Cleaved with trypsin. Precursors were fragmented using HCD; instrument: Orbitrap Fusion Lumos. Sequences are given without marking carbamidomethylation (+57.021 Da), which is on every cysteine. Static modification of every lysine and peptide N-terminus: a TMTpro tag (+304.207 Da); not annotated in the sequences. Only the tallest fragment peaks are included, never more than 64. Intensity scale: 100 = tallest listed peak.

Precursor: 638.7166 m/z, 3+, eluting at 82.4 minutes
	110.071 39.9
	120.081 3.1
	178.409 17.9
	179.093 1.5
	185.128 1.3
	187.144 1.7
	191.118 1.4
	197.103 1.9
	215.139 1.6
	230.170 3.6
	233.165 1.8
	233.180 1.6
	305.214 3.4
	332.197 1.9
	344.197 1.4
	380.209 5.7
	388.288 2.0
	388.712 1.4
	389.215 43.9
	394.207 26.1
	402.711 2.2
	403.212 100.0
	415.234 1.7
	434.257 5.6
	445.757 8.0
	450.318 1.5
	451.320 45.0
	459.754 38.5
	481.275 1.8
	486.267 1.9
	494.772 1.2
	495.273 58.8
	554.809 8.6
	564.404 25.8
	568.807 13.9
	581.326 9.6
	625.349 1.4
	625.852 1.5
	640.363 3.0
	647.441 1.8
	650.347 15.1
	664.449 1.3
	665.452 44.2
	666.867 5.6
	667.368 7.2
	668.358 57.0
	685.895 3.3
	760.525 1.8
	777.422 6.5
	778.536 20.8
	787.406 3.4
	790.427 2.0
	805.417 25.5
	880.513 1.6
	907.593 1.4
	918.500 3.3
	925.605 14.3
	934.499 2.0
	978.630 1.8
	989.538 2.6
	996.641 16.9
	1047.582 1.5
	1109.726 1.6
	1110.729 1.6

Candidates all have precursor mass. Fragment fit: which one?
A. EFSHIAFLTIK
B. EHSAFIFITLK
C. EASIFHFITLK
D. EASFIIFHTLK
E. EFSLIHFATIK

EFSHIAFLTIK, labeled A.

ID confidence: very strong, 99%
Peak labels: 451.320 [y1 +K], 564.404 [y2 +I], 665.452 [y3 +T], 778.536 [y4 +L], 925.605 [y5 +F], 996.641 [y6 +A], 1109.726 [y7 +I], 434.257 [b1 +E], 581.326 [b2 +F], 668.358 [b3 +S], 805.417 [b4 +H], 403.212 [b4 2+], 918.500 [b5 +I], 459.754 [b5 2+], 989.538 [b6 +A], 495.273 [b6 2+], 568.807 [b7 2+ +F], 625.349 [b8 2+ +L], 647.441 [y3-H2O], 760.525 [y4-H2O], 907.593 [y5-H2O], 978.630 [y6-H2O], 650.347 [b3-H2O], 787.406 [b4-H2O], 394.207 [b4-H2O 2+], 486.267 [b6-H2O 2+], 666.867 [b9-H2O 2+], 640.363 [a3], 777.422 [a4], 185.128 [int. IA], 187.144 [int. LT-CO], 215.139 [int. LT], 332.197 [int. IAF], 110.071 [imm(H)], 120.081 [imm(F)], 305.214 [whole tag], 625.852 [b8 2+ isotope], 667.368 [b9-H2O 2+ isotope], 1110.729 [y7 isotope]